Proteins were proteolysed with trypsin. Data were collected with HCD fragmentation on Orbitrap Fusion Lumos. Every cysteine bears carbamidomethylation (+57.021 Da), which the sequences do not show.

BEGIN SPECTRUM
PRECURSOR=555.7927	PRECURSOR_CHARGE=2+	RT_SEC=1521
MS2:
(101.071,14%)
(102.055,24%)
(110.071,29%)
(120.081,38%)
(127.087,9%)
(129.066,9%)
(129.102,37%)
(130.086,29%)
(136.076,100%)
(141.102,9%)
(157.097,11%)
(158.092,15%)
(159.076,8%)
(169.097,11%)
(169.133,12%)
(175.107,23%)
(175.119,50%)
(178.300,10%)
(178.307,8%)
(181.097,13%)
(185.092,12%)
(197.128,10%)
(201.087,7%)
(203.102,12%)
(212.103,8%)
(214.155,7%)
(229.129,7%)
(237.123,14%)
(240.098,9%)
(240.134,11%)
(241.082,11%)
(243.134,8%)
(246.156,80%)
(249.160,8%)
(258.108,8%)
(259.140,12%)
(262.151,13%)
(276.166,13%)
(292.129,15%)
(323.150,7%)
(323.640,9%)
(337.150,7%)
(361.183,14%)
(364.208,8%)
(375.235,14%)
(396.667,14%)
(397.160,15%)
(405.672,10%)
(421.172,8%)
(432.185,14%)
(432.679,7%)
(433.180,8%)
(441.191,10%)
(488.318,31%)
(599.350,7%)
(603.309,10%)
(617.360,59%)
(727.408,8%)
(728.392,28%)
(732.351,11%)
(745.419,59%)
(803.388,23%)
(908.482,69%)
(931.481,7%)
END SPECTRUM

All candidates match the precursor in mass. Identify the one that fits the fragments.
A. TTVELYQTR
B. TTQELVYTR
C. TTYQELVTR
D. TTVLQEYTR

The answer is C. b and y ion matches: 4 for A, 4 for B, 8 for C and 4 for D.

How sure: firm
Ions assigned:
m/z 101.071: imm Q
m/z 102.055: imm E
m/z 136.076: imm Y
m/z 158.092: y1-NH3
m/z 175.107: a2
m/z 175.119: y1
m/z 185.092: b2-H2O
m/z 203.102: b2
m/z 240.098: QE-H2O internal
m/z 243.134: EL internal
m/z 258.108: QE internal
m/z 259.140: y2-NH3
m/z 276.166: y2
m/z 292.129: YQ internal
m/z 364.208: y6-H2O²⁺
m/z 375.235: y3
m/z 421.172: YQE internal
m/z 488.318: y4
m/z 599.350: y5-H2O
m/z 617.360: y5
m/z 727.408: y6-H2O
m/z 728.392: y6-NH3
m/z 745.419: y6
m/z 908.482: y7